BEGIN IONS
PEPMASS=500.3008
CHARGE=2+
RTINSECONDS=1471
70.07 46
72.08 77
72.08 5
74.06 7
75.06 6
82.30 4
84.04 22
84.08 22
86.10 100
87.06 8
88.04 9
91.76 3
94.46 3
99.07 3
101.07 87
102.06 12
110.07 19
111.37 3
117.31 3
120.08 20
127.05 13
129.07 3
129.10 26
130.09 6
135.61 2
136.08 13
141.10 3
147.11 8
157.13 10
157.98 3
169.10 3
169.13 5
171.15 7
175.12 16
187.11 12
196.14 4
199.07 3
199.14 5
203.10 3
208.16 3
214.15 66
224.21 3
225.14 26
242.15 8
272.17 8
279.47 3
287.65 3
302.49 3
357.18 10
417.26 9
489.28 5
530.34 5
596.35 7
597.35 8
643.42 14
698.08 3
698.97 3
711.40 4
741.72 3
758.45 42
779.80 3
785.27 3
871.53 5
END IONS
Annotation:
* 175.12 = y1
* 417.26 = y3
* 530.34 = y4
* 643.42 = y5
* 758.45 = y6
* 871.53 = y7
* 129.07 = b1
* 242.15 = b2
* 357.18 = b3
* 101.07 = a1
* 214.15 = a2
* 84.08 = imm. K-NH3
* 86.10 = imm. L/I
* 87.06 = imm. N
* 88.04 = imm. D
Suggested sequence: [+57.0215]-ALDLINKR
Certainty: high, 85%
Other candidates: nothing close
PTMs: carbamidomethylation on the N-terminus
Chemical formula: C43H78N14O13
Monoisotopic mass: 998.5873 Da
Bonds covered: 6 of 7
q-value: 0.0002
Protein: Histidine-rich glycoprotein (HRG, P04196)
Organism: Homo sapiens
Measured neutral mass: 998.587 Da
Order taken from the database: N6-K7

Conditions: Sample source (organism): Homo sapiens. The sample: material: Achilles tendon biopsy; clinical group: acute Achilles tendon rupture; method: C18 nanoLC, Q Exactive HF, data-dependent HCD. Digestion was done with trypsin. How were the ions fragmented? By HCD.